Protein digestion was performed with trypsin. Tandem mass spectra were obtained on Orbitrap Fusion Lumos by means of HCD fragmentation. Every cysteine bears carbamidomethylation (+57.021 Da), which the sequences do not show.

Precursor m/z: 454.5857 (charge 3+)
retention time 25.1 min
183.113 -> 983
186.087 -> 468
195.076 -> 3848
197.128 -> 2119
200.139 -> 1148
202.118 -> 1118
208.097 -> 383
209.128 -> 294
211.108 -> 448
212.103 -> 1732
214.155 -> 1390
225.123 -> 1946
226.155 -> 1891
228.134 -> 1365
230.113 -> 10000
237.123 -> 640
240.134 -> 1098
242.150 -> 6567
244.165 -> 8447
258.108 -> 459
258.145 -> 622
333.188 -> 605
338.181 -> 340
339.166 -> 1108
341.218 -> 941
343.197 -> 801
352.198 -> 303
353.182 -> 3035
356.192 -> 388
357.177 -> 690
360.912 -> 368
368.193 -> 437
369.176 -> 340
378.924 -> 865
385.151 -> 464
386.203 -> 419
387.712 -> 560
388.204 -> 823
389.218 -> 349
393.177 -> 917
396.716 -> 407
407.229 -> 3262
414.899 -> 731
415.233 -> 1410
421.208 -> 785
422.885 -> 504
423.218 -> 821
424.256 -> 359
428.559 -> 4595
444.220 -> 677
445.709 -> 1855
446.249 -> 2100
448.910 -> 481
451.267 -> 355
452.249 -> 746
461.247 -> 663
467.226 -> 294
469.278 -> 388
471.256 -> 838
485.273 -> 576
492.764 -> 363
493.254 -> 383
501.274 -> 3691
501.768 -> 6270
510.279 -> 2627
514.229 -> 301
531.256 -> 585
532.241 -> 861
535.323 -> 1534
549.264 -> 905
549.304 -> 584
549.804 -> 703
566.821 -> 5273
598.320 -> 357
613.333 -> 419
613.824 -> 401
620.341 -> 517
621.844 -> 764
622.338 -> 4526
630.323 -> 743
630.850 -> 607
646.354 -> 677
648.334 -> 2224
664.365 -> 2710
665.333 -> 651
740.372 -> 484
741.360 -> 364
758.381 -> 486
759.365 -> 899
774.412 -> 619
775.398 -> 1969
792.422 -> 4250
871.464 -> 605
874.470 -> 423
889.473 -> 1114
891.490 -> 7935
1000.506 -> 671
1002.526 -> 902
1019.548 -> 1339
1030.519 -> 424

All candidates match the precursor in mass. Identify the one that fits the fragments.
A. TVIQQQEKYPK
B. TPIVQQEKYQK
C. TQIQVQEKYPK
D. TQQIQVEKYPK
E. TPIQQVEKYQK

C, that is, TQIQVQEKYPK.

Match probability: 0.99
Marked peaks:
200.14  int. QV-CO
202.12  a2
212.10  b2-H2O
214.16  int. QI-CO
226.16  y2-H2O
228.13  int. QV
230.11  b2
240.13  int. EK-H2O
242.15  int. QI
244.17  y2
258.11  int. QE
258.15  int. EK
339.17  int. VQE-H2O
341.22  int. IQV
343.20  b3
356.19  int. QVQ
357.18  int. VQE
368.19  int. QEK-H2O
386.20  int. QEK
387.71  y6-H2O++
388.20  y6-NH3++
389.22  y3-H2O
396.72  y6++
407.23  y3
421.21  int. EKY
446.25  y7++
448.91  prec-NH3+++
469.28  int. QIQV
471.26  b4
485.27  int. VQEK
501.27  y8-H2O++
501.77  y8-NH3++
510.28  y8++
535.32  y4
549.26  int. QEKY
566.82  y9++
621.84  y10-H2O++
622.34  y10-NH3++
630.85  y10++
646.35  y5-H2O
664.37  y5
774.41  y6-H2O
775.40  y6-NH3
792.42  y6
874.47  y7-NH3
891.49  y7
1002.53  y8-NH3
1019.55  y8